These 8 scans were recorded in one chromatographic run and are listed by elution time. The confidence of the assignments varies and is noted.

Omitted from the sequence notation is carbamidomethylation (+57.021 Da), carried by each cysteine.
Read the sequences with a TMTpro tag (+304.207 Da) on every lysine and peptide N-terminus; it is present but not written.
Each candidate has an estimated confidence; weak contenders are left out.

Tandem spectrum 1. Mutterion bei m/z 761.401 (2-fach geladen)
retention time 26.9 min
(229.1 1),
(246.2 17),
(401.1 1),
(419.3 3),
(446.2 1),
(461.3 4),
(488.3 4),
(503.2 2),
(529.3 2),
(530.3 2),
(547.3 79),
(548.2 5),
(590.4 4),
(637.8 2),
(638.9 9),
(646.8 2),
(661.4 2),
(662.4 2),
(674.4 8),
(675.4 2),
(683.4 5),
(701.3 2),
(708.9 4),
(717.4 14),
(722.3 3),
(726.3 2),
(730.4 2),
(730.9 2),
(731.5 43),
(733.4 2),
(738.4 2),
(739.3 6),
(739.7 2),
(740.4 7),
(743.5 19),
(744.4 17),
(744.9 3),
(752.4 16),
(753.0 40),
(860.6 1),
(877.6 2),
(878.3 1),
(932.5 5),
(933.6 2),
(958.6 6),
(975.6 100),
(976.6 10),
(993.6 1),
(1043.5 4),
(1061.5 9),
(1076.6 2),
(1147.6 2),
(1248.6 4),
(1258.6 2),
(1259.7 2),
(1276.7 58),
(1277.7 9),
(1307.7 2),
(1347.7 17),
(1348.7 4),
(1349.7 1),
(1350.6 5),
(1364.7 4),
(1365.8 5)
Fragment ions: 975.6 [b6], 547.3 [y5], 1276.7 [b9], 246.2 [y2], 1347.7 [b10], 752.4 [parent-18(2+)], 976.6 [b6+i], 638.9 [b9(2+)], 1061.5 [y10], 1277.7 [b9+i], 674.4 [b10(2+)], 958.6 [b6-17], 932.5 [y9], 548.2 [y5+i], 488.3 [b6(2+)], 590.4 [b2], 1043.5 [y10-18], 1348.7 [b10+i], 461.3 [b1], 1248.6 [a9], 1147.6 [b8], 1259.7 [b9-17], 1258.6 [b9-18], 662.4 [y6], 529.3 [y5-18], 661.4 [b3], 1076.6 [b7], 933.6 [y9+i]
Sequences that fit:
  REAQADTAEAR (0.99)

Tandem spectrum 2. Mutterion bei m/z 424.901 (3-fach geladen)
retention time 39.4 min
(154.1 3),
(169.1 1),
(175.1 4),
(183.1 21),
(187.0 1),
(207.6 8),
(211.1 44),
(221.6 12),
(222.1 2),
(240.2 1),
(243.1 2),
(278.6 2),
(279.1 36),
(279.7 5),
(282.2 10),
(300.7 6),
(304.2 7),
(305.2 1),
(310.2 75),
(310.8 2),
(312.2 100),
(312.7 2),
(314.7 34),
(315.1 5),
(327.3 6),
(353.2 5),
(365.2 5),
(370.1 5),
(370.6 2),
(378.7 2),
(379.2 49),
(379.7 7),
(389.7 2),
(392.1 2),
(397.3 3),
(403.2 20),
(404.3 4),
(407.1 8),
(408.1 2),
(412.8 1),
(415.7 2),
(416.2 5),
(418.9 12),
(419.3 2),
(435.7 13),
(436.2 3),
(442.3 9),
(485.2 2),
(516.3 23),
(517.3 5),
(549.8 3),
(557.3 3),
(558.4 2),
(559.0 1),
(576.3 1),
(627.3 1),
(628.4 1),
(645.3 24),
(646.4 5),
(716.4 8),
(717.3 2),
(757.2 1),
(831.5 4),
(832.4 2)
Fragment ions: 379.2 [b4(2+)], 279.1 [b2(2+)], 314.7 [b3(2+)], 645.3 [y5], 516.3 [y4], 403.2 [y3], 435.7 [b5(2+)], 221.6 [b1(2+)], 418.9 [parent-18(3+)], 442.3 [b1], 716.4 [y6], 304.2 [y2], 646.4 [y5+i], 416.2 [y7(2+)], 517.3 [y4+i], 404.3 [y3+i], 831.5 [y7], 175.1 [y1], 557.3 [b2], 549.8 [b7(2+)], 717.3 [y6+i], 485.2 [b6(2+)], 832.4 [y7+i]
Sequences that fit:
  HDAELVER (0.99)

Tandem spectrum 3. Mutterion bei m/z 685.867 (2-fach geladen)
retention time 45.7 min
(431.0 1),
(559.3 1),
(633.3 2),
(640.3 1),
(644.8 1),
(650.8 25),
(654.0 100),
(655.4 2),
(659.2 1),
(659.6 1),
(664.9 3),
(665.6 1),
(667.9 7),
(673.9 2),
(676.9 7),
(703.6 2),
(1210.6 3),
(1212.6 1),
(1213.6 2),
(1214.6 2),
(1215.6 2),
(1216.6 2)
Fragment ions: 676.9 [parent-18(2+)]
Sequences that fit:
  GSM[Oxidation]SEVTLAR (0.60)

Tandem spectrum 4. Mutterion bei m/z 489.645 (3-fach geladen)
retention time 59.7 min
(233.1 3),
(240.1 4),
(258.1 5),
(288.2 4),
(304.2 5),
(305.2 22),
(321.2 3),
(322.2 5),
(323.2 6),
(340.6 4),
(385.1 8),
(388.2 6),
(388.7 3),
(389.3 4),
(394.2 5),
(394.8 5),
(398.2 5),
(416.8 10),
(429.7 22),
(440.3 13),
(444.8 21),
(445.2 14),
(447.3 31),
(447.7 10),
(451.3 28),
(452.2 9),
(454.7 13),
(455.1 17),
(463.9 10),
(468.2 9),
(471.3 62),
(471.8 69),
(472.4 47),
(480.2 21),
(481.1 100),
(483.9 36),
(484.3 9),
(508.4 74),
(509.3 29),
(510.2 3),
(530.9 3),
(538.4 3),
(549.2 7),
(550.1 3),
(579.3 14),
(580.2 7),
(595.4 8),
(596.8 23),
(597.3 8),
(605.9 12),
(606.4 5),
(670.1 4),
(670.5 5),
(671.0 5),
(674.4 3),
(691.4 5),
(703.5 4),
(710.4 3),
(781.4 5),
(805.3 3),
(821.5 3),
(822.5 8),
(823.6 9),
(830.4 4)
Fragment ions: 508.4 [y2], 471.3 [b7-18(2+)], 483.9 [parent-18(3+)], 509.3 [y2+i], 451.3 [y1], 444.8 [b6(2+)], 480.2 [b7(2+)], 579.3 [y3], 452.2 [y1+i], 580.2 [y3+i], 674.4 [b4]
Sequences that fit:
  AQVALTAGK (0.90)

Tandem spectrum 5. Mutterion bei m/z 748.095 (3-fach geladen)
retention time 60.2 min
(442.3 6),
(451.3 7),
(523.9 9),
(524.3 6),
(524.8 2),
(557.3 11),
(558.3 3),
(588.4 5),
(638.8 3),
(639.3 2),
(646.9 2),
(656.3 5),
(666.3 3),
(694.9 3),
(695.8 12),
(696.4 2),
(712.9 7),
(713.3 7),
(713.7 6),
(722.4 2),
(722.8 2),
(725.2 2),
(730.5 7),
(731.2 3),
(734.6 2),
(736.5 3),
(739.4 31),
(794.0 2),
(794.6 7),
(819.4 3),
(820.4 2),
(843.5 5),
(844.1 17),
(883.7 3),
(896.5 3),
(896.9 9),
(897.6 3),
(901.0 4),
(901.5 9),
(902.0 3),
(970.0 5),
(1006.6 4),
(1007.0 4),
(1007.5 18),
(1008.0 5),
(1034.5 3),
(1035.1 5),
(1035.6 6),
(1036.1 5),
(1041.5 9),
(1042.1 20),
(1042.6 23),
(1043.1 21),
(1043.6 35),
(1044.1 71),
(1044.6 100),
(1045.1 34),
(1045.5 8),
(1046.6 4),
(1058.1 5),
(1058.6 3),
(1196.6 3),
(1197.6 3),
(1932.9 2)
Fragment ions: 557.3 [b2], 901.5 [y9(2+)], 896.9 [b9(2+)], 523.9 [y3(2+) or y7-18(3+)], 451.3 [y1], 442.3 [b1], 843.5 [y8(2+)], 656.3 [b3], 588.4 [y4(2+)], 558.3 [b2+i], 819.4 [b4], 883.7 [y2], 1196.6 [b7], 1197.6 [b7+i], 638.8 [y5(2+)], 794.0 [y7(2+)], 820.4 [b4+i]
Sequences that fit:
  HDVYFTEYKK (0.90)

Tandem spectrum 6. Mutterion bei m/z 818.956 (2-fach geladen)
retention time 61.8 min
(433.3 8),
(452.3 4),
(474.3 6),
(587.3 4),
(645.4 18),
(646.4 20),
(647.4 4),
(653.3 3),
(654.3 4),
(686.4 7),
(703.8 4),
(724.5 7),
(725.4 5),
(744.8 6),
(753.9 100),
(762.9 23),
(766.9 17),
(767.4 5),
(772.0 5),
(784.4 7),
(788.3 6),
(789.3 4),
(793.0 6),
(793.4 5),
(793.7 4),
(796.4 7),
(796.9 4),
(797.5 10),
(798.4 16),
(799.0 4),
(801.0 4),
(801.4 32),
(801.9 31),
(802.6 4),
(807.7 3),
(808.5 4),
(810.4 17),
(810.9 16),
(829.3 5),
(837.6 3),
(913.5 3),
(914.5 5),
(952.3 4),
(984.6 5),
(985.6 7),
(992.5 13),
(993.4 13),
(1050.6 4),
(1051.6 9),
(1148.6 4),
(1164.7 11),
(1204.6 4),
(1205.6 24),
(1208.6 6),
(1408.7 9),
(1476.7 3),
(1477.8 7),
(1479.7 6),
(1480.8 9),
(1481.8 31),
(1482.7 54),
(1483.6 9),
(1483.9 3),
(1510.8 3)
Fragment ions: 810.9 [parent-17(2+)], 797.5 [y8-17], 433.3 [b1], 796.4 [y8-18], 724.5 [b4], 686.4 [y7], 474.3 [y5], 984.6 [y10], 587.3 [y6], 1204.6 [y12], 1050.6 [b7], 913.5 [y9], 653.3 [b3]
Sequences that fit:
  QGYAVQVLGGQGR (0.90)

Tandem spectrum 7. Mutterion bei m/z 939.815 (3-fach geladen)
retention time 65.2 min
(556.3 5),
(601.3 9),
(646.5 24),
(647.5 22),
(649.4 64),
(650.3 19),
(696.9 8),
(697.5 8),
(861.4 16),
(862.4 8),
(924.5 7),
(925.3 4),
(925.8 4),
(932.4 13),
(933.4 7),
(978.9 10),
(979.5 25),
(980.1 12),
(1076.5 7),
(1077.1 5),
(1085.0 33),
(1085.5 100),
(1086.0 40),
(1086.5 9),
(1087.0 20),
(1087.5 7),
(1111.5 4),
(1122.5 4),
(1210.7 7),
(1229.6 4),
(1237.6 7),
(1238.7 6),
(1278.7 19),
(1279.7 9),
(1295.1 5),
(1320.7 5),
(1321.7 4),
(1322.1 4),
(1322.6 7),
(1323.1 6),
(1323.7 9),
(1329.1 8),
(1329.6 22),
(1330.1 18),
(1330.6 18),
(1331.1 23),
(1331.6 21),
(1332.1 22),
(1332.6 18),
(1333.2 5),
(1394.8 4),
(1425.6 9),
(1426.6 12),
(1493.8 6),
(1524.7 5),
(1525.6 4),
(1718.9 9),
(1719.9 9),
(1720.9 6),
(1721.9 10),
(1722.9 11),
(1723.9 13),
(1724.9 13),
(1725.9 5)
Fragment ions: 1085.5 [y17(2+)], 649.4 [b3], 979.5 [y15(2+)], 646.5 [y5], 650.3 [b3+i], 861.4 [b5], 932.4 [y8], 1425.6 [y13], 862.4 [b5+i], 696.9 [b7(2+)], 1210.7 [y10], 933.4 [y8+i], 1524.7 [y14], 1322.1 [b19(2+)], 1525.6 [y14+i]
Sequences that fit:
  TQDPDKVGGTYDGNDATLWR (0.99)

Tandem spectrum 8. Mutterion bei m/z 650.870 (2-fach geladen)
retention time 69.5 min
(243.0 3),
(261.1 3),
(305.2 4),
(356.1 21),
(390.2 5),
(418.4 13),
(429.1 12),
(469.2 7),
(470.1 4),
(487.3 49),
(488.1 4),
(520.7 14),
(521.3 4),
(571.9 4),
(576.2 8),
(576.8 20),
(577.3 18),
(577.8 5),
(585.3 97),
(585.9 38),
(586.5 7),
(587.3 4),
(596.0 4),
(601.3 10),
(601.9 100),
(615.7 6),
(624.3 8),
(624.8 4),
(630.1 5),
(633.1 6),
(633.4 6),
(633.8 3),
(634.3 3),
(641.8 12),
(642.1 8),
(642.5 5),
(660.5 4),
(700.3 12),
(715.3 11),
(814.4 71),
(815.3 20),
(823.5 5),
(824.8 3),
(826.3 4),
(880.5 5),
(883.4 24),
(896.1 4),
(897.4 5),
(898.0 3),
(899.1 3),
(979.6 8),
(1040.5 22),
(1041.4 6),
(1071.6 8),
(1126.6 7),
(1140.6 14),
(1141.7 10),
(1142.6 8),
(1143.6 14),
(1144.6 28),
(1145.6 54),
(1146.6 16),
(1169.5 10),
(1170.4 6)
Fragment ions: 883.4 [y8], 418.4 [b1], 641.8 [parent-18(2+)], 979.6 [b7], 624.3 [y5-17], 1126.6 [b8], 823.5 [b5], 880.5 [b6], 390.2 [a1], 305.2 [y2-17], 826.3 [y7], 660.5 [b4]
Sequences that fit:
  IGGQYGVFR (0.90)

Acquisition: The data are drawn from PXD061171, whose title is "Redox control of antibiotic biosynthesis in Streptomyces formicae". The sample is from Streptomyces formicae. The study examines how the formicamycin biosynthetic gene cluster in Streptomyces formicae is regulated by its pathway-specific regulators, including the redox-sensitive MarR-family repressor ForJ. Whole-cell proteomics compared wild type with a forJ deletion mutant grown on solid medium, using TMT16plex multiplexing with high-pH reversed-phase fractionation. Recorded for this sample: material: whole-cell biomass; medium: SFM agar; time: 5 days growth. Proteolysis: trypsin. Mass spectrometer: Orbitrap Eclipse. Fragmentation method: CID. MS2 resolution: low (0.5 m/z tolerance).